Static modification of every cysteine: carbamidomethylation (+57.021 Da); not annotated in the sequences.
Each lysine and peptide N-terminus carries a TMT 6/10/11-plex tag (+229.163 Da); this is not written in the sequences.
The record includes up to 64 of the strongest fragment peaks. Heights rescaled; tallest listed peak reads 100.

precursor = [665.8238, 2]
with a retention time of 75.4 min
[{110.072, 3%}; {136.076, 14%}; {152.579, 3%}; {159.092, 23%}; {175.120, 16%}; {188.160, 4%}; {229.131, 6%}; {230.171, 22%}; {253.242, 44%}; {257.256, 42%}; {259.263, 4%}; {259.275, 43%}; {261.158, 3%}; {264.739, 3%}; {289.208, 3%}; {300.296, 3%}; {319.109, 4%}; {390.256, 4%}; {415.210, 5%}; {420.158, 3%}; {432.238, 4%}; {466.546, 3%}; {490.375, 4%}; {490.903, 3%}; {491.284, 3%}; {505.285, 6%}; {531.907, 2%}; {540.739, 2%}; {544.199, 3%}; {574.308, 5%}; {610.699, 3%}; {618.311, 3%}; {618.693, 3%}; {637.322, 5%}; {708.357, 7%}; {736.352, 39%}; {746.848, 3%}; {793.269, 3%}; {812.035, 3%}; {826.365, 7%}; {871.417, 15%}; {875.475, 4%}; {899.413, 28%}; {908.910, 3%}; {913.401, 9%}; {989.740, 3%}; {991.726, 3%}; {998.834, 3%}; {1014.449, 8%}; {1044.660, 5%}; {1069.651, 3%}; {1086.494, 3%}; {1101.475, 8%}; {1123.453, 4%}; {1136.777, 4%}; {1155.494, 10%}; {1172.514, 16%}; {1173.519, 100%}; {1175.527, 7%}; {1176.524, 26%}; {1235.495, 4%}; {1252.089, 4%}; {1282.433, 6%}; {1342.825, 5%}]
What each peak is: 175.120 y1 +R, 432.238 y3 +WA, 826.365 y6 +CAY, 913.401 y7 +S, 1014.449 y8 +T, 505.285 b3 +STS, 736.352 b5 +CA, 899.413 b6 +Y, 229.131 y2-NH3, 415.210 y3-NH3, 289.208 a1, 390.256 a2, 708.357 a5, 871.417 a6, 319.109 internal SCA, 420.158 internal TSCA, 136.076 imm. Y, 159.092 imm. W, 230.171 intact tag
Candidate sequences:
  STSCAYWAR, probability 99%
Bond coverage: 6 of 8

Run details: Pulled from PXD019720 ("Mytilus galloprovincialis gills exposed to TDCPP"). The biological material was derived from Mytilus galloprovincialis. The sample: run type: fraction series; material: gills; mixed conditions: control, solvent control (acetone) and TDCPP 10 µg/L at 7 and 28 days; extract: high pH reversed-phase peptide fraction; fraction: fraction 5. Enzyme: trypsin. Acquired on LTQ Orbitrap Elite.